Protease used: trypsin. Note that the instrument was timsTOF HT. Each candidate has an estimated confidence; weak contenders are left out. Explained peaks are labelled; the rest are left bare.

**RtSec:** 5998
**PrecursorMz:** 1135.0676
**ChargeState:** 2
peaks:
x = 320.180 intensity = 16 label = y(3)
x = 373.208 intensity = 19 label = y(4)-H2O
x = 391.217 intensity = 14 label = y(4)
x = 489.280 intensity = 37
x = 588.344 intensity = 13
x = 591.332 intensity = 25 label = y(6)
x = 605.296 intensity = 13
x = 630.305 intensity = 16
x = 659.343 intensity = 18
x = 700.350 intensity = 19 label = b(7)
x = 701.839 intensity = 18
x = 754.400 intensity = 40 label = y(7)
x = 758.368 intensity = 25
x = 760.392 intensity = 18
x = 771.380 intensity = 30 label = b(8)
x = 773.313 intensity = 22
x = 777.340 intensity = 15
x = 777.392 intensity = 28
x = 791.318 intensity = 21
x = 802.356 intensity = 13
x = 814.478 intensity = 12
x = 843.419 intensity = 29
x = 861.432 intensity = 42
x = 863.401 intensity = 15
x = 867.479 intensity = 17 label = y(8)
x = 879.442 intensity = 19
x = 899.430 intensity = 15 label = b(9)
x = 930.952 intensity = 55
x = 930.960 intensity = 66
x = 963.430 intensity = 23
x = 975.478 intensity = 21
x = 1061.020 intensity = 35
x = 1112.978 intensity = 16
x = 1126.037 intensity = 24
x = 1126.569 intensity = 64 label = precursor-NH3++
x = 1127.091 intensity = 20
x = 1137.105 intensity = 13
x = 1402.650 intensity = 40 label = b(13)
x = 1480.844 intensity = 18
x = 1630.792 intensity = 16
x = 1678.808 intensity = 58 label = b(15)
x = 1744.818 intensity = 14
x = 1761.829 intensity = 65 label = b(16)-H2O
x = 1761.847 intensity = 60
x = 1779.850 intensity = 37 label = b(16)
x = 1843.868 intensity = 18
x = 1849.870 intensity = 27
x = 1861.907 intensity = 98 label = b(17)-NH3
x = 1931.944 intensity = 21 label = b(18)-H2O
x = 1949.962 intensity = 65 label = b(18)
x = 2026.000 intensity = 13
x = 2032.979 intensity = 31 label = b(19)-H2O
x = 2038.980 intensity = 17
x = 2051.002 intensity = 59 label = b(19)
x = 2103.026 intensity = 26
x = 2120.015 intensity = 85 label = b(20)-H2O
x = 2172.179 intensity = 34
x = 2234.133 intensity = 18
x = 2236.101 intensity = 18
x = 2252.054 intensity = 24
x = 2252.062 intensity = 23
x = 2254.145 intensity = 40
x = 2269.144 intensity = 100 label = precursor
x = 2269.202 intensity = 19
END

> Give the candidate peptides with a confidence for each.
#1 AVSAWNAAQNNQFIYTVATSL [99%]

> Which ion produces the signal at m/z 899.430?
m/z 899.430 is identified as b(9), representing the first 9 residues (AVSAWNAAQ), charge 1+.